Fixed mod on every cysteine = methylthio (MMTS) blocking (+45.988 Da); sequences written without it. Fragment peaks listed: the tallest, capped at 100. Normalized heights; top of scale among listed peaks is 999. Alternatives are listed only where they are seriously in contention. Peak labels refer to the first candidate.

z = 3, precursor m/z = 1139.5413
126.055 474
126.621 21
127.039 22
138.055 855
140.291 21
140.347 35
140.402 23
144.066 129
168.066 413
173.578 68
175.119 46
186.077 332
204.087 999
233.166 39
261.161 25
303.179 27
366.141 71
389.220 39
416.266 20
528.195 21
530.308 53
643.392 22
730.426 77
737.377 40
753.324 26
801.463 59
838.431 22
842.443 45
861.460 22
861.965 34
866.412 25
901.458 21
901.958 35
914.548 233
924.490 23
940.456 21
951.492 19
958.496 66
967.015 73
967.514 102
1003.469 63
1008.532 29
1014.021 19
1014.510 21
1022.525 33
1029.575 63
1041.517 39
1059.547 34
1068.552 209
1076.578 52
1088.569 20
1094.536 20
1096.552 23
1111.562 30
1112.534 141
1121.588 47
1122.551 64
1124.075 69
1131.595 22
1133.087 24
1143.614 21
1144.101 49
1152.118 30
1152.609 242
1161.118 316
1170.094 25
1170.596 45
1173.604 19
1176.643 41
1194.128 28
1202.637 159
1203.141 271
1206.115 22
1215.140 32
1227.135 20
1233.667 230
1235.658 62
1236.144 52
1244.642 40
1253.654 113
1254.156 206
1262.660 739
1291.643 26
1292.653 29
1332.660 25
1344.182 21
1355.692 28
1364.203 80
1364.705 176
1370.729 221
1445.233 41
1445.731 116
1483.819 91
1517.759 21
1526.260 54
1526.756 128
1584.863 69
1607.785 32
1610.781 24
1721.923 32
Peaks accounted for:
ion	m/z
oxonium HexNAc	204.087
oxonium HexNAc fragment	138.055
Y1^2	1262.660
oxonium HexNAc-2H2O	168.066
oxonium HexNAc-H2O	186.077
Y0^2	1161.118
y8	914.548
y11	1233.667
y12	1370.729
Y2^2 M+1	1364.705
oxonium HexNAc fragment	144.066
Y4^2 M+1	1526.756
Y3^2 M+1	1445.731
y17^2 M+1	967.514
y13	1483.819
Y2^2	1364.203
y6	730.426
y17^2	967.015
oxonium HexHexNAc	366.141
y14	1584.863
y17-17^2	958.496
y9	1029.575
y7	801.463
Y4^2	1526.260
y4	530.308
y1	175.119
y10	1176.643
Y3^2	1445.233
b6	737.377
a2	233.166
b3	389.220
y15^2 M+1	861.965
y18-17^2	1022.525
y15	1721.923
b11	1292.653
y2	303.179
b2	261.161
y5	643.392
y15^2	861.460
b7	838.431
oxonium Hex2HexNAc	528.195
y3	416.266
b9	1088.569
Best candidate: LFQPN(+1095.40)HTIHGFDLASINIQR - probable
Modified residues: an N-glycan of composition HexNAc3Hex3 on N5; Calculated mass: 3415.6042 Da; Explained intensity: 65%; From protein: Lactoperoxidase (Lpo, Q5SW46); Taxon: Mus musculus; Order not shown by the fragments: L1-F2, P4-N5

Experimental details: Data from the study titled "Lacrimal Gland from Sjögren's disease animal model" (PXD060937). The biological material was derived from Mus musculus. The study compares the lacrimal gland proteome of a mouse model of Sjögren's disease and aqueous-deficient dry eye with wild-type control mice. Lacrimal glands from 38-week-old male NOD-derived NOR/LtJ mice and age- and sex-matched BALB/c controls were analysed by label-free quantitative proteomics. Recorded for this sample: material: lacrimal gland; strain: NOR/LtJ (NOD-derived); health: Sjögren's disease model (dry eye); time: 38 weeks of age; extract: urea lysate, S-Trap tryptic digest. The peptides result from digestion with trypsin. The instrument was Orbitrap Fusion ETD, and the fragmentation method was HCD.